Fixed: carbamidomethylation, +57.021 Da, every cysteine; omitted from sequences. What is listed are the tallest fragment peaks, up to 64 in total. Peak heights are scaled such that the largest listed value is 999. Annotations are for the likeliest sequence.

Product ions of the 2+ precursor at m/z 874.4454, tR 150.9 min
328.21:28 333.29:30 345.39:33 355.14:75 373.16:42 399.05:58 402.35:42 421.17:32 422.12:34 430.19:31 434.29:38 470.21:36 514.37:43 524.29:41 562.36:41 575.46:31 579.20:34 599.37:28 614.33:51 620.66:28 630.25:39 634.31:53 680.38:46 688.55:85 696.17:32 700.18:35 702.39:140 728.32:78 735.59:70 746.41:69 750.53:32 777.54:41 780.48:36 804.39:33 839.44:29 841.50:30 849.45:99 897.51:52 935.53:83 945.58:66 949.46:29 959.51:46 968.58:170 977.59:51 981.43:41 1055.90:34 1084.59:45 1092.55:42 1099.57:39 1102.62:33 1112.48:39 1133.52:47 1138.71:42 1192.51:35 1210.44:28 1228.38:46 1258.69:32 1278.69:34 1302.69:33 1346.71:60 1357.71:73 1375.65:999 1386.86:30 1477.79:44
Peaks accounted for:
402.35: y3
702.39: y6
849.45: y7
977.59: y8
1092.55: y9
1278.69: y10
1375.65: y11
688.55: y11++
373.16: b4
470.21: b5
1133.52: b10
1346.71: b12
959.51: y8-H2O
1357.71: y11-H2O
355.14: b4-H2O
Proposed sequence: ATTVPWDQFSNVVQR (confident)
PTMs: none | Formula: C78H118N22O24 | Calculated monoisotopic mass: 1746.8689 Da | Share of listed intensity explained: 47% | Bonds covered: 8 of 14 | Precursor neutral mass: 1746.876 Da | Residues whose order the peaks leave open: A1-V4, N11-V12, V13-R15

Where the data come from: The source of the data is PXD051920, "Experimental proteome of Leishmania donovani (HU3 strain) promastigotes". This one is from Leishmania donovani. The sample: strain: HU3; material: promastigote cells; time: mid-logarithmic growth phase; medium: RPMI with 10% fetal bovine serum and hemin. The proteins underwent trypsin digestion. Instrument = LTQ Orbitrap Velos. Expect fragment mass errors of up to 0.5 m/z.